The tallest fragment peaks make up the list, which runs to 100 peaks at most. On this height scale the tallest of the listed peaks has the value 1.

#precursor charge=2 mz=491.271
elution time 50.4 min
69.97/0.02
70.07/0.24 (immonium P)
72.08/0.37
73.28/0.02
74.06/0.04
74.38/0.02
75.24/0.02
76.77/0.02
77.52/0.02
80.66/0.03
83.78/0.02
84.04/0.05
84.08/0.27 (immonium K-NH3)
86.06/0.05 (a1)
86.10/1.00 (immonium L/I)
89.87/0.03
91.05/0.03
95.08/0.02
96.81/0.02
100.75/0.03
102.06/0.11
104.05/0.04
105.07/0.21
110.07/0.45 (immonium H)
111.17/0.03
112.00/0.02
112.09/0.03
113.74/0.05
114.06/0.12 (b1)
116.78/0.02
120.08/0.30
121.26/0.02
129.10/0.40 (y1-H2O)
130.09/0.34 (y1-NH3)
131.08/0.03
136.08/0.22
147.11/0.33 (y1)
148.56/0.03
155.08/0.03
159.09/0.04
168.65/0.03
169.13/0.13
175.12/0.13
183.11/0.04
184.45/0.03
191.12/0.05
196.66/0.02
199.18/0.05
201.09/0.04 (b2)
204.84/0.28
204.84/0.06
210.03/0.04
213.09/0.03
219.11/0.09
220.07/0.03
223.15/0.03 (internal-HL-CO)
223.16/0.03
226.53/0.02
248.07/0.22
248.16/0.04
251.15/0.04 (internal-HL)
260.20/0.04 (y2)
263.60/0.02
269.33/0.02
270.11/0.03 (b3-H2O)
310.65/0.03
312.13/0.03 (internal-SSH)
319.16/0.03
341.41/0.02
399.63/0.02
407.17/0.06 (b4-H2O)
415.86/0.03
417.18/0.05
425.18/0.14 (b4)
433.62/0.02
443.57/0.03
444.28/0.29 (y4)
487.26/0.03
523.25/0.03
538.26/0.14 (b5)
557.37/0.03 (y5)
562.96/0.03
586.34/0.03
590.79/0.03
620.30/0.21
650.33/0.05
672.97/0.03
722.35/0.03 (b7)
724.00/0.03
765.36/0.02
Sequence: [Acetyl]-ASSHLPSLK - 0.98
Molecular formula: C43H72N12O14; Calculated mass: 980.5291 Da; Bond coverage: 6 of 8; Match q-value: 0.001; Stretches of unproven order: S3-H4, P6-S7

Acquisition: The proteins had been digested by trypsin. The spectra were recorded on Q Exactive.